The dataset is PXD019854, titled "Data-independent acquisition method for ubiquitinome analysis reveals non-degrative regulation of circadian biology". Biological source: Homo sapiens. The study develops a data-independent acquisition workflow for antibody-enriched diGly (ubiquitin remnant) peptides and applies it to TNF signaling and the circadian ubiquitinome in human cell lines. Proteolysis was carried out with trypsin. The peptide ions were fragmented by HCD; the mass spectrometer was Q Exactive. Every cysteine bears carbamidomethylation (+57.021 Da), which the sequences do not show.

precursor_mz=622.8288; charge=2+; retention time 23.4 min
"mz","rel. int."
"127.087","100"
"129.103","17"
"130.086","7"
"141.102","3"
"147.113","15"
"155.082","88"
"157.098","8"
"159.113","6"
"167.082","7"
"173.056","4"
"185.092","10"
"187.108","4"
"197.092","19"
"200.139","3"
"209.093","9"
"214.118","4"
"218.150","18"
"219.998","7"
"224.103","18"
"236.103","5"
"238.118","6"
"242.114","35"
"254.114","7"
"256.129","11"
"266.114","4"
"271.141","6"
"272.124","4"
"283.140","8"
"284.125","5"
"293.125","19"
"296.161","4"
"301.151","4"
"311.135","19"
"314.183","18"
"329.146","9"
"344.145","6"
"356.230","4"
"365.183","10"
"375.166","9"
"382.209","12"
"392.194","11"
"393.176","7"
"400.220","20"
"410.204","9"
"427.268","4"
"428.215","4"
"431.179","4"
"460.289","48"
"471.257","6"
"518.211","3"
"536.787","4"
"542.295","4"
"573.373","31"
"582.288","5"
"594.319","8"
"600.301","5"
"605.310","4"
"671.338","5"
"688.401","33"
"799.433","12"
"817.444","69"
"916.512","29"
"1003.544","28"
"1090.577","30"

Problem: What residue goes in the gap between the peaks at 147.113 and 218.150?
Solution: Spacing 71.037 -> alanine (A), residue mass 71.037.

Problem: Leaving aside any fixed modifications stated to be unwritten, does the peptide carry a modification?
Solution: Yes. What should be reported: a diglycine remnant of ubiquitin on K9.

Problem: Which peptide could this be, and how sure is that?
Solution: GPSSVEDIK(+114.04)AK (0.99)

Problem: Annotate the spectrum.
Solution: 127.087 (a2) | 129.103 (y1-H2O) | 130.086 (y1-NH3) | 147.113 (y1) | 155.082 (b2) | 157.098 (PS-CO internal) | 159.113 (SV-CO internal) | 167.082 (PS-H2O internal) | 185.092 (PS internal) | 187.108 (SV internal) | 200.139 (y2-H2O) | 214.118 (a3) | 218.150 (y2) | 224.103 (b3-H2O) | 242.114 (b3) | 254.114 (PSS-H2O internal) | 272.124 (PSS internal) | 301.151 (a4) | 311.135 (b4-H2O) | 314.183 (K(+114.04)A internal) | 329.146 (b4) | 344.145 (VED internal) | 356.230 (IK(+114.04) internal) | 400.220 (y6-H2O++) | 410.204 (b5-H2O) | 427.268 (IK(+114.04)A internal) | 428.215 (b5) | 431.179 (SVED internal) | 460.289 (y3) | 471.257 (DIK(+114.04) internal) | 536.787 (y9-H2O++) | 542.295 (DIK(+114.04)A internal) | 573.373 (y4) | 594.319 (y10++) | 600.301 (EDIK(+114.04) internal) | 688.401 (y5) | 799.433 (y6-H2O) | 817.444 (y6) | 916.512 (y7) | 1003.544 (y8) | 1090.577 (y9)

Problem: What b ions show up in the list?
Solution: b2, b3, b4 and b5.

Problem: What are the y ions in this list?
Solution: y1, y2, y3, y4, y5, y6, y7, y8, y9 and y10.

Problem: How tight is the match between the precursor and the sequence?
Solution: Against the calculated m/z of 622.8277, the error is +1.8 ppm.